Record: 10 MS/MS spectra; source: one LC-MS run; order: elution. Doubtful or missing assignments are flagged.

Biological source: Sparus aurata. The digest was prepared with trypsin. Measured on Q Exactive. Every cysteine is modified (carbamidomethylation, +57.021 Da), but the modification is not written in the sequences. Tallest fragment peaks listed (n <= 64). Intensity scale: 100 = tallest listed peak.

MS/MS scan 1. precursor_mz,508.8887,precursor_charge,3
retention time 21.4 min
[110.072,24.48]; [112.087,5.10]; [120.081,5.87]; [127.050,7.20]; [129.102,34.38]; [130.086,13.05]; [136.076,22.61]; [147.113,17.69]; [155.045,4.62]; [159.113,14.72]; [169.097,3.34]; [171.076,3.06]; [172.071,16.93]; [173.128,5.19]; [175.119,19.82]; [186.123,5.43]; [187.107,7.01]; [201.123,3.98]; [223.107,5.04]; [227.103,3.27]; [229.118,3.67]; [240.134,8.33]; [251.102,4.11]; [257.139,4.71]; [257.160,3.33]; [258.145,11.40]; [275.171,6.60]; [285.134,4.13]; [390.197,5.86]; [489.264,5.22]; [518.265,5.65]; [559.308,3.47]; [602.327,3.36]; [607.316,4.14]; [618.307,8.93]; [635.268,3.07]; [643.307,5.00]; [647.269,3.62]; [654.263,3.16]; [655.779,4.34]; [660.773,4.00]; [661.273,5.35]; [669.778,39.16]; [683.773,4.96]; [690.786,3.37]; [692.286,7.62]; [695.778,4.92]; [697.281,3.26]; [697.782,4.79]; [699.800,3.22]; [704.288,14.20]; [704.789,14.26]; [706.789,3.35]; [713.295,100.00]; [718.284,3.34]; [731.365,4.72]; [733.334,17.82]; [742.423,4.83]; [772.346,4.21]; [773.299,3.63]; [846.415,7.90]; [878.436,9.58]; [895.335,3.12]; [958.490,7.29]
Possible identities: no reliable match

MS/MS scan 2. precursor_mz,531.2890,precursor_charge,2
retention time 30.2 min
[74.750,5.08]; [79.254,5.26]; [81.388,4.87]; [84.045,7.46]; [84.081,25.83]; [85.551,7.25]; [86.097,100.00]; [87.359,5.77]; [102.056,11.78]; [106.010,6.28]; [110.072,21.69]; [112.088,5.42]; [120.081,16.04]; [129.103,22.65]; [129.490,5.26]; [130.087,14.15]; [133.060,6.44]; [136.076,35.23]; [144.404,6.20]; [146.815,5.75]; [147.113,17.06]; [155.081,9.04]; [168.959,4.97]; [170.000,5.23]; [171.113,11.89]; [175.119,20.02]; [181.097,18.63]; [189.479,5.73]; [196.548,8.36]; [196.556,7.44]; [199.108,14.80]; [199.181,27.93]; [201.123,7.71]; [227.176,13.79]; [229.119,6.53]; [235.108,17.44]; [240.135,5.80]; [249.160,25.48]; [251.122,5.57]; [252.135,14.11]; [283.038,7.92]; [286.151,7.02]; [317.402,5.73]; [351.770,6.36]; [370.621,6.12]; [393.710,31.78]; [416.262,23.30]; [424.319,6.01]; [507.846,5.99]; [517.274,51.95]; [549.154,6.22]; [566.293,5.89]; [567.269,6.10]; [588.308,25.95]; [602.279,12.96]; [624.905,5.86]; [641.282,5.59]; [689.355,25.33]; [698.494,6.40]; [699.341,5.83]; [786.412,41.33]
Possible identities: unassigned

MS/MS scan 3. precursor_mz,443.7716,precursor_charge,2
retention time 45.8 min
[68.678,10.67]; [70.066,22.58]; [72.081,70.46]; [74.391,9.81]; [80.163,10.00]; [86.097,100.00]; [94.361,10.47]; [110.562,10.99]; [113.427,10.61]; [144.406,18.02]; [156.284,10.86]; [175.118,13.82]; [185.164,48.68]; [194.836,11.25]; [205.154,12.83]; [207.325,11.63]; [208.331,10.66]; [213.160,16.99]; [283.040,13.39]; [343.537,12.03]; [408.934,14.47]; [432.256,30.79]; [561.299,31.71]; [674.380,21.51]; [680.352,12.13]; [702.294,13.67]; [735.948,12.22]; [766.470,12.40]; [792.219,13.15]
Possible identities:
- VLLESAVR (moderate, 80%)
Peak annotations: {"175.118": "y1 +R", "432.256": "y4 +SAV", "561.299": "y5 +E", "674.380": "y6 +L", "213.160": "b2 +VL", "185.164": "a2", "72.081": "imm V", "86.097": "imm L/I"}

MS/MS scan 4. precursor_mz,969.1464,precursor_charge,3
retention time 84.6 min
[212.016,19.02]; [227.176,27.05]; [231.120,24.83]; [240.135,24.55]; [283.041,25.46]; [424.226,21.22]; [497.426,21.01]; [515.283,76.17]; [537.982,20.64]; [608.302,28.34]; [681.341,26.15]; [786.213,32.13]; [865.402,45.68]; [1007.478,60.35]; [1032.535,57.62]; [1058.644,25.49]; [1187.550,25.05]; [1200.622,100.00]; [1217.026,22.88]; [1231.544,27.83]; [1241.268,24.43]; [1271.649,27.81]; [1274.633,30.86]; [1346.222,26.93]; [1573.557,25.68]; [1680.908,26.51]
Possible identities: unknown

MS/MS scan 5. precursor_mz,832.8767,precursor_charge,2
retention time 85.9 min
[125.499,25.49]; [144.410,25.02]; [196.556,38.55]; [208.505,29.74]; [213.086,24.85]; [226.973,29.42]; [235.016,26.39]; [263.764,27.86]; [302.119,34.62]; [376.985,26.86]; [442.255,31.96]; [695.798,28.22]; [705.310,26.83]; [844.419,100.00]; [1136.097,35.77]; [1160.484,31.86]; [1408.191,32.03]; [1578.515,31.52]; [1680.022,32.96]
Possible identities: no reliable match

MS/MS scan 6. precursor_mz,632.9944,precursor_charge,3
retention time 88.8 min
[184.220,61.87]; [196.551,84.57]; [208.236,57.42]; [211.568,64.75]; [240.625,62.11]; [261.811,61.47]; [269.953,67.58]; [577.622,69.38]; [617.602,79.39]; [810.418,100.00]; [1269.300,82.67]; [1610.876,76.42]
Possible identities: no peptide assigned

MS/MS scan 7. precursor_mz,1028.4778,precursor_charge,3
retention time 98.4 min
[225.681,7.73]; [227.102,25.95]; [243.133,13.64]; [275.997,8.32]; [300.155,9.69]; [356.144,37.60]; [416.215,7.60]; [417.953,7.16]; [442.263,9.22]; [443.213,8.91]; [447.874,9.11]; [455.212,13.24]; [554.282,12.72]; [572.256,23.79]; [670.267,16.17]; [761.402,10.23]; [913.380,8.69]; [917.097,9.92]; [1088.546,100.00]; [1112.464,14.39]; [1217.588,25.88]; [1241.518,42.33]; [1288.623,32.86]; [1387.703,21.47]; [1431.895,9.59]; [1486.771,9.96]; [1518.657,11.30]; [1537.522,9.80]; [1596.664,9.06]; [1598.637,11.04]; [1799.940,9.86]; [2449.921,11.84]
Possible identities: no confident match

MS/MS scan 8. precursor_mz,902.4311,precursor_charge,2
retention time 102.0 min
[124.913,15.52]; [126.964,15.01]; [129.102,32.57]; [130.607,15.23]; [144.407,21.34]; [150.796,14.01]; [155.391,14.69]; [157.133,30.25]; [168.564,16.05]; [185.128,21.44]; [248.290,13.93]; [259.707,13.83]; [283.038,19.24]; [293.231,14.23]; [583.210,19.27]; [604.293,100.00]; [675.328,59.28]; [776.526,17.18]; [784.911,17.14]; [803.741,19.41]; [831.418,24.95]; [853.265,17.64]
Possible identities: not identified

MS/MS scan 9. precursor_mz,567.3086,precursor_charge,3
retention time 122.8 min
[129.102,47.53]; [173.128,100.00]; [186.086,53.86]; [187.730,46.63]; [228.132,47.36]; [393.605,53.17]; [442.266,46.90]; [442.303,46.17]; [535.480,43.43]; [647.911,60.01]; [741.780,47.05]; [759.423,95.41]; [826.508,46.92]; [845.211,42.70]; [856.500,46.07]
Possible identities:
- LNDPRYDQLPLSIR (very weak, 30%)
Peak annotations: {"826.508": "y7", "228.132": "b2 +LN"}

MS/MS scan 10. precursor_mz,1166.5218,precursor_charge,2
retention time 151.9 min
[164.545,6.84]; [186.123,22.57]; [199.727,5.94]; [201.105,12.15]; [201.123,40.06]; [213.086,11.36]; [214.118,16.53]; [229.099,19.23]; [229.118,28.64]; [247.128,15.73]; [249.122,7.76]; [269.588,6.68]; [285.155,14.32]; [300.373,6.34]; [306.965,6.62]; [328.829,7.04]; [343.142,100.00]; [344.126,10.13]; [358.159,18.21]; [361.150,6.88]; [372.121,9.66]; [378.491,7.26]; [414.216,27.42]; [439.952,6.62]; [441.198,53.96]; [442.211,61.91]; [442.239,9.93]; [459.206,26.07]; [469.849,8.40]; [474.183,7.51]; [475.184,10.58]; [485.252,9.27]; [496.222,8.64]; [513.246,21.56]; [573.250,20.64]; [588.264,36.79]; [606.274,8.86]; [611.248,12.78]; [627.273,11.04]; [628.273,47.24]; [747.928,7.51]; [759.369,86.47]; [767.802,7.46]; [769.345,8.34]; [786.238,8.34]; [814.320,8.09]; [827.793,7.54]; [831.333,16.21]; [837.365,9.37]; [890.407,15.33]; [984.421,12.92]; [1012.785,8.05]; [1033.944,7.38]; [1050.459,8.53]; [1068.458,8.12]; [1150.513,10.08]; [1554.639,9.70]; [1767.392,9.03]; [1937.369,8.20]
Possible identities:
- EDLHPSFQEVSFFYSEENK (weak, 55%)
Peak annotations: {"606.274": "y5", "769.345": "y6 +Y", "1150.513": "y9 +SFF", "358.159": "b3 +EDL", "588.264": "y5-H2O"}